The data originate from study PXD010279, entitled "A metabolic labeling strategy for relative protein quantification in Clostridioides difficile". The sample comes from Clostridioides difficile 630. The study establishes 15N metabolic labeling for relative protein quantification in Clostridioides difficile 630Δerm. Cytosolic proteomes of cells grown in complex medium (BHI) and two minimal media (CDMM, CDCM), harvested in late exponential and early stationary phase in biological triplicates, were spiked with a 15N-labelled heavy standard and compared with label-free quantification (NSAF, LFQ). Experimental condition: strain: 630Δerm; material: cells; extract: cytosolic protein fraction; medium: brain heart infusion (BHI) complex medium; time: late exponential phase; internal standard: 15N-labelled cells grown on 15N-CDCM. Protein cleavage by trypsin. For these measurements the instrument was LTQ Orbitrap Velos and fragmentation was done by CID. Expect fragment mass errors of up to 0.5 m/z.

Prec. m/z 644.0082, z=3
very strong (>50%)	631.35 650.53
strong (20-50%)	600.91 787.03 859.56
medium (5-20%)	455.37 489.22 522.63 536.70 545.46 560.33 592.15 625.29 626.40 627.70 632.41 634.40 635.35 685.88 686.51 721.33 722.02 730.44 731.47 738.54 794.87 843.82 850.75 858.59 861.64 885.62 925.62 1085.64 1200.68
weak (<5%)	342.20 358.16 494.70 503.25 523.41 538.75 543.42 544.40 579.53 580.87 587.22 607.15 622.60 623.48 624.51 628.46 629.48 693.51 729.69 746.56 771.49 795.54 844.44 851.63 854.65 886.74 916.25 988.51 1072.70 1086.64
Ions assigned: 358.16 y3, 489.22 y4, 560.33 y5, 631.35 y6, 730.44 y7, 858.59 y8, 503.25 y9++, 538.75 y10++, 738.54 y14++, 794.87 y15++, 859.56 y16++, 916.25 y17++, 342.20 b3, 455.37 b4, 854.65 b8, 925.62 b9, 1072.70 b10, 1200.68 b11, 600.91 b11++, 650.53 b12++, 685.88 b13++, 721.33 b14++, 787.03 b15++, 632.41 y6 iso1
Best candidate: VLELGKDVAM[Oxidation]QVAAMNPK
Confidence in the match: very high
Could also be: none
Modified residues: oxidation on M10
Formula: C83H144N22O26S2
Cleavages seen: 12 of 17
From protein: Elongation factor Ts (tsf, Q185S9)
Protein's organism: Clostridioides difficile